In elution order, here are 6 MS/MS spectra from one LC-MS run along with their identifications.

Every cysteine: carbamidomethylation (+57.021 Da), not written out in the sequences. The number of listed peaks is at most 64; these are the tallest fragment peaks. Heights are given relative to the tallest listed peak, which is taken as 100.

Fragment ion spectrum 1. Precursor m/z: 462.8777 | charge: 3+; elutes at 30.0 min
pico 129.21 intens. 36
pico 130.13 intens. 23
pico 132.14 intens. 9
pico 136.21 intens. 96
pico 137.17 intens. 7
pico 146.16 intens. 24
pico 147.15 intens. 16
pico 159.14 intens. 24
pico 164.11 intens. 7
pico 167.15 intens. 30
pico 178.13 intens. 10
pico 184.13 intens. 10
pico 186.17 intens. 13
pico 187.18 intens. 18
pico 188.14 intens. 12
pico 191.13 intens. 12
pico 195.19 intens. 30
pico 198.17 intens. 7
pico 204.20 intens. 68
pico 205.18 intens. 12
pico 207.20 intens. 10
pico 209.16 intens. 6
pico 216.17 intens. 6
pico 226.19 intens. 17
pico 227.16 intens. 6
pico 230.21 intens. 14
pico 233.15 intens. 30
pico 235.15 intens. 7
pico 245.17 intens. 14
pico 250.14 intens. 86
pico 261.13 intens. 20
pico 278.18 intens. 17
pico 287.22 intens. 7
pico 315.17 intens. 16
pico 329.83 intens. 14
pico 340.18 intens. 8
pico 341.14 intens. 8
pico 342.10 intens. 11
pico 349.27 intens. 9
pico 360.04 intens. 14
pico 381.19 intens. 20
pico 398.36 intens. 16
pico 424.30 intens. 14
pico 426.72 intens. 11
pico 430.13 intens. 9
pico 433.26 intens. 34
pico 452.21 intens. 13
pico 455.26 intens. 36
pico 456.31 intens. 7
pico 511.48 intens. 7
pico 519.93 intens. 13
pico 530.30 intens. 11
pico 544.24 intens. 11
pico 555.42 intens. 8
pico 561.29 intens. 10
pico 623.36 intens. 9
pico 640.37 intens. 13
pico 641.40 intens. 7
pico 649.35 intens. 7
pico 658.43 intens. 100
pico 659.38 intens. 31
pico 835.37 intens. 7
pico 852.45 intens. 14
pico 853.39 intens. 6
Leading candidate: NYAWGHPQGGDGK
Confidence in the match: 99%
Fragment annotation:
  147.15 y1
  204.20 y2
  433.26 y5
  561.29 y6
  658.43 y7
  329.83 y7^2
  398.36 y8^2
  852.45 y9
  426.72 y9^2
  519.93 y10^2
  555.42 y11^2
  278.18 b2
  349.27 b3
  129.21 y1-H2O
  186.17 y2-H2O
  187.18 y2-NH3
  640.37 y7-H2O
  835.37 y9-NH3
  261.13 b2-NH3
  250.14 a2
  136.21 imm. Y
  159.14 imm. W
  641.40 y7-H2O+i
  659.38 y7+i
  853.39 y9+i

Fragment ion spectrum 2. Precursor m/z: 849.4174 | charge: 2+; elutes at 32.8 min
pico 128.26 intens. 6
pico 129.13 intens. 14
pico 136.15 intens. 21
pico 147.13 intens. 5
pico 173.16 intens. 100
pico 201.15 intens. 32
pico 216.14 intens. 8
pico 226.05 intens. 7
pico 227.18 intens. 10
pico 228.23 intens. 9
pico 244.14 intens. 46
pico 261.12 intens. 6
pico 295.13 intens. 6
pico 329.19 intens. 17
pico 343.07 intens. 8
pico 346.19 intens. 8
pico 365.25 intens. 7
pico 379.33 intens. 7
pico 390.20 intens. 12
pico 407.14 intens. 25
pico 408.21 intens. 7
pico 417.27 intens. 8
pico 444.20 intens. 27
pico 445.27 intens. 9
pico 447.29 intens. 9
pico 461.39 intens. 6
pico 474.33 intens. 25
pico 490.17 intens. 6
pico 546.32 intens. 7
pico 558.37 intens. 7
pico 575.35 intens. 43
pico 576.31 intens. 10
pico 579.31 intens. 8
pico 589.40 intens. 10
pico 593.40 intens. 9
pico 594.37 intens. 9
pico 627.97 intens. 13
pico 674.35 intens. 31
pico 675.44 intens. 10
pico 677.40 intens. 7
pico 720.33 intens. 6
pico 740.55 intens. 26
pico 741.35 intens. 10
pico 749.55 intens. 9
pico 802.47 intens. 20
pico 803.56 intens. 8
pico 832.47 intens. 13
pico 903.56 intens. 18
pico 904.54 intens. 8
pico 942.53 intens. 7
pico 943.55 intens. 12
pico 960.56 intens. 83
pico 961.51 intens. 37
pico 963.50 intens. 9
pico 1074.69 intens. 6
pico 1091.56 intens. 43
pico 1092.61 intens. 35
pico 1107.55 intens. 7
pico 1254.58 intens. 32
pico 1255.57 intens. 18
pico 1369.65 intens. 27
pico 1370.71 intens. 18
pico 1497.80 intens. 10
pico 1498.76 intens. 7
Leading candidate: TVQDYMGTQVTGNRK
Confidence in the match: 99%
Fragment annotation:
  147.13 y1
  417.27 y3
  474.33 y4
  575.35 y5
  674.35 y6
  802.47 y7
  903.56 y8
  960.56 y9
  1091.56 y10
  546.32 y10^2
  1254.58 y11
  627.97 y11^2
  1369.65 y12
  1497.80 y13
  749.55 y13^2
  201.15 b2
  329.19 b3
  444.20 b4
  129.13 y1-H2O
  558.37 y5-NH3
  942.53 y9-H2O
  943.55 y9-NH3
  1074.69 y10-NH3
  740.55 y13-H2O^2
  589.40 b5-H2O
  720.33 b6-H2O
  173.16 a2
  579.31 a5
  136.15 imm. Y
  445.27 b4+i
  576.31 y5+i
  675.44 y6+i
  803.56 y7+i
  904.54 y8+i
  961.51 y9+i
  1092.61 y10+i
  1255.57 y11+i
  1370.71 y12+i
  1498.76 y13+i

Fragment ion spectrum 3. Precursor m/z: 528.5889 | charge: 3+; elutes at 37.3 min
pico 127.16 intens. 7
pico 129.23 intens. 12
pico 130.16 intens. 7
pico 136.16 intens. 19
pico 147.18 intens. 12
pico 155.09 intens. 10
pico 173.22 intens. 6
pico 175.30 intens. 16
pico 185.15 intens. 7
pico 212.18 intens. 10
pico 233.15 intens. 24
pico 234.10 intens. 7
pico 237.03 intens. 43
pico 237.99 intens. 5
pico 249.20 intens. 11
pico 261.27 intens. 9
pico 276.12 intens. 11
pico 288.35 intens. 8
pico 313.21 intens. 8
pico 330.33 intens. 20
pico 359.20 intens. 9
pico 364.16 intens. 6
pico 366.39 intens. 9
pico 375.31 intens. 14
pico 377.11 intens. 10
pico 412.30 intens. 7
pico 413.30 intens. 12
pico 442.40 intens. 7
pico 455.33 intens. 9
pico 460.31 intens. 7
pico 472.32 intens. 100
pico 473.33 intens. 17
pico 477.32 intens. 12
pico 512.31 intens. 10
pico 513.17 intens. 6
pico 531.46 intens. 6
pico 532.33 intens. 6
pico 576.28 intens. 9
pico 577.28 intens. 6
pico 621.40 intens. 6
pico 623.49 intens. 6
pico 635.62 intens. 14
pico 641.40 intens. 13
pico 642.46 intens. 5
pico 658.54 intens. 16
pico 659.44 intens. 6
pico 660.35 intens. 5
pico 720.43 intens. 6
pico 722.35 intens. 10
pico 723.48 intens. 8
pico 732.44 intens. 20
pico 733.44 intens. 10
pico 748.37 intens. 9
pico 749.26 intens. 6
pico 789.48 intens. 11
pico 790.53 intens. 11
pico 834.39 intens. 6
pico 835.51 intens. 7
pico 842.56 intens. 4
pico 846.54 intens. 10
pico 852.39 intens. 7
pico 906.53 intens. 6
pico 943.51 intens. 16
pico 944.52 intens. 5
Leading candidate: TYTM[Oxidation]QPGGPYPSLR
Confidence in the match: 99%
Fragment annotation:
  175.30 y1
  288.35 y2
  375.31 y3
  472.32 y4
  732.44 y6
  789.48 y7
  846.54 y8
  943.51 y9
  641.40 b5
  852.39 b8
  455.33 y4-NH3
  720.43 b6-H2O
  834.39 b8-H2O
  237.03 y4^2 or a2
  136.16 imm. Y
  473.33 y4+i
  642.46 b5+i
  733.44 y6+i
  944.52 y9+i

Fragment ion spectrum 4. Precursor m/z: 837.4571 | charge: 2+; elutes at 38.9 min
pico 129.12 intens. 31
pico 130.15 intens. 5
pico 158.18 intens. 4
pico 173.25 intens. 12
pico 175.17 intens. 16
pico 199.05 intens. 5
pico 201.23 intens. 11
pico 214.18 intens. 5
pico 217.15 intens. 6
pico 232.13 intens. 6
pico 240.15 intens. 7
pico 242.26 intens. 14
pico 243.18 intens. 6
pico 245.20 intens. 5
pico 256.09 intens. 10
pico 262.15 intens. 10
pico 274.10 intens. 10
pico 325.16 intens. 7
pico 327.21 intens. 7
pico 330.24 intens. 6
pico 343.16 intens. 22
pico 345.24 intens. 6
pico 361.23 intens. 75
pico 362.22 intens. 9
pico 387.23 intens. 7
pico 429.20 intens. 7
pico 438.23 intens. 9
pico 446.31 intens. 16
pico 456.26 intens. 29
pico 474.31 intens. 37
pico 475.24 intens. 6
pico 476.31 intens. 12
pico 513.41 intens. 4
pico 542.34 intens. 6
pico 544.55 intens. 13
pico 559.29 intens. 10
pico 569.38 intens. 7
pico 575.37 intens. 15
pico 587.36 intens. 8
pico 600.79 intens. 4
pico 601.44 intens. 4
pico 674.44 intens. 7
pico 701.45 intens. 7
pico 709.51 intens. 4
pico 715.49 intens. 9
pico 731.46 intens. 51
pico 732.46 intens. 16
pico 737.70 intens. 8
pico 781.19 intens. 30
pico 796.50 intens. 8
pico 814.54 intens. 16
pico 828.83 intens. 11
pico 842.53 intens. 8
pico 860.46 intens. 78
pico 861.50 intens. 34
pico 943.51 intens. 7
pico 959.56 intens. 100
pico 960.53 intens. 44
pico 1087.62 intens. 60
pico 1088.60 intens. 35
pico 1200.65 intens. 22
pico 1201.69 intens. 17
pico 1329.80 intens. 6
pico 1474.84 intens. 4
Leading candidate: ISGTELKVDGVVDVSR
Confidence in the match: 99%
Fragment annotation:
  175.17 y1
  262.15 y2
  361.23 y3
  476.31 y4
  575.37 y5
  674.44 y6
  731.46 y7
  737.70 y14^2
  781.19 y15^2
  201.23 b2
  601.44 b6
  943.51 b9
  158.18 y1-NH3
  245.20 y2-NH3
  343.16 y3-H2O
  240.15 b3-H2O
  173.25 a2
  701.45 a7
  828.83 p-H2O^2
  362.22 y3+i
  732.46 y7+i

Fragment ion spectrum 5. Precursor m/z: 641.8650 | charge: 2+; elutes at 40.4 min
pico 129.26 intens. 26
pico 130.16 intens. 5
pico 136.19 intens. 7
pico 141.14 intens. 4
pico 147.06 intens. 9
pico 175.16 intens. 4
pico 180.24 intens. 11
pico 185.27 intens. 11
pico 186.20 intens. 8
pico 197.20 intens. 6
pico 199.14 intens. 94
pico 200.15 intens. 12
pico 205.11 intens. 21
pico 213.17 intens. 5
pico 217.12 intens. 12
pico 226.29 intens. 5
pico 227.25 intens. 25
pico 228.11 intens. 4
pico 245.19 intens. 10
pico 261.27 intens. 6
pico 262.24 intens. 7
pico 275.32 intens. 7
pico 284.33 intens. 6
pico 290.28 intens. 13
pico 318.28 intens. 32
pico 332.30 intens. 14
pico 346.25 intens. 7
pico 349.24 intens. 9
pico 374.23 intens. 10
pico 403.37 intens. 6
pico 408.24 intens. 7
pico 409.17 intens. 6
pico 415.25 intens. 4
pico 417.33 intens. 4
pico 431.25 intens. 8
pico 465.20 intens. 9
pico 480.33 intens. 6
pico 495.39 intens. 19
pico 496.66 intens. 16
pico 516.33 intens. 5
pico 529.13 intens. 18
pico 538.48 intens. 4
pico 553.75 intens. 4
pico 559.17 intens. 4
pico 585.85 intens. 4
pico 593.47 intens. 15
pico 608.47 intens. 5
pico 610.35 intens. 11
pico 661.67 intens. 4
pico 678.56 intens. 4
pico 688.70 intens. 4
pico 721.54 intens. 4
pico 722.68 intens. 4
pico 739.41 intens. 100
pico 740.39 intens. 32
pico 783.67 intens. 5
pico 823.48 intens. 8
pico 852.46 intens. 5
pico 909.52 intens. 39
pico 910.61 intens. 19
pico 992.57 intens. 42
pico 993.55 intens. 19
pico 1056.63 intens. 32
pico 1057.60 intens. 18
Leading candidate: LIM[Oxidation]GLPFYGKK
Confidence in the match: 99%
Fragment annotation:
  147.06 y1
  275.32 y2
  332.30 y3
  495.39 y4
  739.41 y6
  852.46 y7
  909.52 y8
  1056.63 y9
  529.13 y9^2
  227.25 b2
  374.23 b3
  431.25 b4
  129.26 y1-H2O
  721.54 y6-H2O
  199.14 a2
  346.25 a3
  403.37 a4
  136.19 imm. Y
  740.39 y6+i
  910.61 y8+i
  1057.60 y9+i

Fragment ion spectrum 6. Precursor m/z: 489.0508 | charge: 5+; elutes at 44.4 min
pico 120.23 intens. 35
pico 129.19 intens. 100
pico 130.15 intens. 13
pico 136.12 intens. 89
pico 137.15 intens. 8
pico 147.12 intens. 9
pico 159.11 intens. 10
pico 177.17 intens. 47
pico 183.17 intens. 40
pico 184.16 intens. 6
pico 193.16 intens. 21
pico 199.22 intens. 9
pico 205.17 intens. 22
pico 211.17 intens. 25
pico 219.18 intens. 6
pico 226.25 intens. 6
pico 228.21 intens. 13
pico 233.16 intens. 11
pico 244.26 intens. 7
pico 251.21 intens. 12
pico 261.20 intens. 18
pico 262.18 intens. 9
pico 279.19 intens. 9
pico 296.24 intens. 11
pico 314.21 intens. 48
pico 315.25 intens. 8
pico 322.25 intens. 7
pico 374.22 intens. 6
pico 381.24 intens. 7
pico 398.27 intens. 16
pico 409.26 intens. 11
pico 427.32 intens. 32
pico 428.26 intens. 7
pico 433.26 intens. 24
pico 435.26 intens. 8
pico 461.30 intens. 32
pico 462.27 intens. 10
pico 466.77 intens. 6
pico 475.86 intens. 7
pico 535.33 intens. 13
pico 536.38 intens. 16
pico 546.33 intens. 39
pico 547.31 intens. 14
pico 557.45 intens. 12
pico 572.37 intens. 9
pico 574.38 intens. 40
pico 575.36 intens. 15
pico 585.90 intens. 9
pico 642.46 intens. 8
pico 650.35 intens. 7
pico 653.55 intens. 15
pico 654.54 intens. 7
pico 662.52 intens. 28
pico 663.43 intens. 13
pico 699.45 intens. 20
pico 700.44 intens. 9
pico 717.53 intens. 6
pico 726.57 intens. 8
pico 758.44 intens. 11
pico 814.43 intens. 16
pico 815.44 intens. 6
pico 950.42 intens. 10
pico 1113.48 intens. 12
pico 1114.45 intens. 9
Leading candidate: IPTDFIGFVKPLYGNEDHHNK
Confidence in the match: 99%
Fragment annotation:
  147.12 y1
  261.20 y2
  398.27 y3
  535.33 y4
  650.35 y5
  950.42 y8
  475.86 y8^2
  1113.48 y9
  557.45 y9^2
  662.52 y11^2
  585.90 y15^3
  211.17 b2
  427.32 b4
  574.38 b5
  129.19 y1-H2O
  244.26 y2-NH3
  381.24 y3-NH3
  653.55 y11-H2O^2
  717.53 y12-H2O^2
  193.16 b2-H2O
  409.26 b4-H2O
  183.17 a2
  546.33 a5
  120.23 imm. F
  136.12 imm. Y
  428.26 b4+i
  575.36 b5+i
  1114.45 y9+i

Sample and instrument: The origin of the sample is Flavobacterium sp. 316. Recorded for this sample: strain: DSM2064 (UW101); treatment: phosphate replete; dose: 1.4 mM KH2PO4; medium: Minimal A medium with glucose. Enzyme: trypsin. The experiment used Orbitrap Fusion ETD as its mass spectrometer. Fragment m/z values are accurate only to about 0.5.